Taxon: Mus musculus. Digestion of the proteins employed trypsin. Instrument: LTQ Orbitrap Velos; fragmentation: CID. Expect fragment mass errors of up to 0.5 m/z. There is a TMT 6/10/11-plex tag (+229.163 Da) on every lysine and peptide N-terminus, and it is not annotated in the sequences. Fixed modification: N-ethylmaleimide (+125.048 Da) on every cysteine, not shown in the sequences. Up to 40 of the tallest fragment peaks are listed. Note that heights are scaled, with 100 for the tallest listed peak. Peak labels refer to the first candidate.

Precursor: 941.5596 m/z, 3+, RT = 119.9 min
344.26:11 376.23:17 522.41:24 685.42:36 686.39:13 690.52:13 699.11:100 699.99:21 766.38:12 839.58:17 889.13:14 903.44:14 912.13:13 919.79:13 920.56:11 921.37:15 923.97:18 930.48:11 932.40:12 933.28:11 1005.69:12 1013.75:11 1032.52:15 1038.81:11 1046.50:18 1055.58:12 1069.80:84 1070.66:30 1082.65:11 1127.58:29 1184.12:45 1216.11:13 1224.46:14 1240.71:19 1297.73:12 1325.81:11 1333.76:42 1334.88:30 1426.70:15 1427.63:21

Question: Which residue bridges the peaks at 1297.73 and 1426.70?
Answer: The gap is 128.97, which matches glutamate (E), residue mass 129.04.

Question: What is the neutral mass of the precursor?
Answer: Multiplying (m/z − 1.00728) by 3 gives a neutral mass of 2821.657 Da.

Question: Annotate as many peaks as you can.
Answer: y1 +K = 376.23, y7 = 1046.50, y10++ +PPR = 699.11, y17++ = 1069.80, y18++ +D = 1127.58, y19++ +L = 1184.12, y20++ +I = 1240.71, b1 +N = 344.26, b4 +ILD = 685.42, b10 = 1297.73, b11 +E = 1426.70, b14++ +PPR = 889.13, b20++ = 1224.46, b4 M+1 = 686.39

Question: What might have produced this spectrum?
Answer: NILDINTGVQEPPRPLFSLIK
Confidence: 0.99
Other candidates: -

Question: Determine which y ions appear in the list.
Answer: y1, y7, y10, y17, y18, y19 and y20.

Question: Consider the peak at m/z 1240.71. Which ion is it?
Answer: For m/z 1240.71, the assignment is y20++: the last 20 residues (ILDINTGVQEPPRPLFSLIK), charge 2+.